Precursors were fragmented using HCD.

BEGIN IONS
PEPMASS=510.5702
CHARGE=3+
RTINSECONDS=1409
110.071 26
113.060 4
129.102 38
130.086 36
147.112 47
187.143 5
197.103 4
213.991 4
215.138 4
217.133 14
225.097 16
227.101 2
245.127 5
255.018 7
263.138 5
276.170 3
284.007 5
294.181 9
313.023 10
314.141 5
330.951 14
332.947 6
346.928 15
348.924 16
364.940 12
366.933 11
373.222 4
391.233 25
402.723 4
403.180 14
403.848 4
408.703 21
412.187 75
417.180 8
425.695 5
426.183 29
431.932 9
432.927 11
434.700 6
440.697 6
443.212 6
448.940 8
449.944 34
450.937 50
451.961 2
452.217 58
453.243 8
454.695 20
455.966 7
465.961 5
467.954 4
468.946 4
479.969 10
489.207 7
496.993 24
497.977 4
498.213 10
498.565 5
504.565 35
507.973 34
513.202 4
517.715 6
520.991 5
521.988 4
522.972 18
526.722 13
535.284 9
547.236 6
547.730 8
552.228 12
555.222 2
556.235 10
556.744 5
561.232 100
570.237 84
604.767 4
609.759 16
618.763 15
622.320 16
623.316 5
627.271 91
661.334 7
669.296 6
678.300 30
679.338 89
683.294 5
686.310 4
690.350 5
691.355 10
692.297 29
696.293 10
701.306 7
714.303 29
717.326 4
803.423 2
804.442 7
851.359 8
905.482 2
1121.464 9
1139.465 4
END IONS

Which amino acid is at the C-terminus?
K = lysine.

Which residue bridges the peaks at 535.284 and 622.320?
The spacing of 87.036 matches serine (S), whose residue mass is 87.032.

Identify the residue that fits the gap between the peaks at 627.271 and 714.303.
The gap amounts to 87.032; the matching residue is serine (S) at residue mass 87.032.

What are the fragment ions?
y1 +K (147.112), y2 +F (294.181), y3 +P (391.233), y5 +GS (535.284), y6 +S (622.320), y7 +G (679.338), y8^2 +H (408.703), y9^2 +S (452.217), b2 +PE (227.101), b5 +RED (627.271), b5^2 (314.141), b6 +S (714.303), b7 +H (851.359), b7^2 (426.183), b8^2 +G (454.695), b9^2 +S (498.213), b10^2 +G (526.722), b11 +S (1139.465), b11^2 (570.237), b12^2 +P (618.763), b13^2 +F (692.297), y1-H2O (129.102), y1-NH3 (130.086), y2-H2O (276.170), y3-H2O (373.222), y7-H2O (661.334), y9-H2O^2 (443.212), b6-H2O (696.293), b7-H2O^2 (417.180), b9-H2O^2 (489.207), b10-H2O^2 (517.715), b11-H2O (1121.464), b11-H2O^2 (561.232), b12-H2O^2 (609.759), b13-H2O^2 (683.294), a6 (686.310), precursor-H2O^3 (504.565), int. SH-CO (197.103), int. PF-CO (217.133), int. SH (225.097), int. PF (245.127), imm(H) (110.071)

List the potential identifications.
PEREDSHGSGSPFK
Match probability: 0.99

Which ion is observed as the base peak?
The peak at m/z 561.232 comes from b11-H2O^2, that is, the first 11 residues (PEREDSHGSGS), charge 2+ after loss of water.